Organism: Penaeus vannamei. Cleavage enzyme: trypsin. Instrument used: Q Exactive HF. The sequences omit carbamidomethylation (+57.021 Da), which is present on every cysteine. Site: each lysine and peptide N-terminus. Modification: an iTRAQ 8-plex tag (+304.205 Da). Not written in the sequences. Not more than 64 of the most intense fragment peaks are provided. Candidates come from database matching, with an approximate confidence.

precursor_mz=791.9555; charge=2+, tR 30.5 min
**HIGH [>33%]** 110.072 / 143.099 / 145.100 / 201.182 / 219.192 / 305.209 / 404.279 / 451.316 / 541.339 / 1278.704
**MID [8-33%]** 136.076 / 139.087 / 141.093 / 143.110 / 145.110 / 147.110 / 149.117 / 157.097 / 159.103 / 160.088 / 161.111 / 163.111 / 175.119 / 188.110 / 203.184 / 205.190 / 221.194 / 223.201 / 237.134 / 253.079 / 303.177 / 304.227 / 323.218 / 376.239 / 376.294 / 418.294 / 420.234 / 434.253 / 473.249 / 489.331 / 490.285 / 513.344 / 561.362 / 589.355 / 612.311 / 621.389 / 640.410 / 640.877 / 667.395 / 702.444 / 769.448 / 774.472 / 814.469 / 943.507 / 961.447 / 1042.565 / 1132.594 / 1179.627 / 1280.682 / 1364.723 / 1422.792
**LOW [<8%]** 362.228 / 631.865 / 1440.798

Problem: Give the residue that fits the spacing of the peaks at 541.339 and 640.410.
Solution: A difference of 99.071 is observed; it matches valine (V), residue mass 99.068.

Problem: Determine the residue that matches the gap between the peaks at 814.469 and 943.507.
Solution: A gap of 129.038 fits glutamate (E), residue mass 129.043.

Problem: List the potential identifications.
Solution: VHVEFTDK
Estimated probability: 99%

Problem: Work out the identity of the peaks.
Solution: [(110.072, "imm(H)"), (305.209, "intact tag"), (404.279, "b1"), (451.316, "y1"), (513.344, "a2"), (541.339, "b2"), (640.410, "b3"), (667.395, "y3"), (769.448, "b4"), (814.469, "y4"), (943.507, "y5"), (1042.565, "y6"), (1132.594, "b7"), (1179.627, "y7")]